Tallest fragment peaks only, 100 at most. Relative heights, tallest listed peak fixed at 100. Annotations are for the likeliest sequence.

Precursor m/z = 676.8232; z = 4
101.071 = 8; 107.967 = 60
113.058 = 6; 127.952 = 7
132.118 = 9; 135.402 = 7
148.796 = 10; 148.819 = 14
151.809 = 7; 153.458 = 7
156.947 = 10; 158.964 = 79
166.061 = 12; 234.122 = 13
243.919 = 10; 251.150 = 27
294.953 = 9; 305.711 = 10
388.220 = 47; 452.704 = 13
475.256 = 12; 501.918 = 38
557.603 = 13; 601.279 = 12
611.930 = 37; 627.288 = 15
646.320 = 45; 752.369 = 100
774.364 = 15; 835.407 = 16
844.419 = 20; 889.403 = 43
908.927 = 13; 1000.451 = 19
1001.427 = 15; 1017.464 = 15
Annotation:
388.220 → y4
475.256 → y5
646.320 → y7
889.403 → y9
1017.464 → y10
601.279 → y12++
251.150 → b2
752.369 → b14++
501.918 → b14+++
844.419 → b16++
1000.451 → y10-NH3
835.407 → b16-H2O++
101.071 → immonium Q
Putative IDs:
1. IHHKGGQAHHGTQNPSQDQGNSPSGK: 90%
Elemental formula: C110H170N42O39; Theoretical neutral mass: 2703.2610 Da; Precursor error: +1.0 ppm; Bond coverage: 7 of 25; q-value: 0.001; Neutral mass: 2703.264 Da; Order not shown by the fragments: I1-H2, H3-N14, P15-S16, D18-Q19, G20-N21, P23-K26

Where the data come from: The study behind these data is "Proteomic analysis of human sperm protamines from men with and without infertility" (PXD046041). The sample comes from Homo sapiens. Recorded for this sample: material: sperm; extract: acid-extracted protamines, gel bands of protamine 1 and 2. Protease used: trypsin. Analysis was carried out on Orbitrap Fusion Lumos.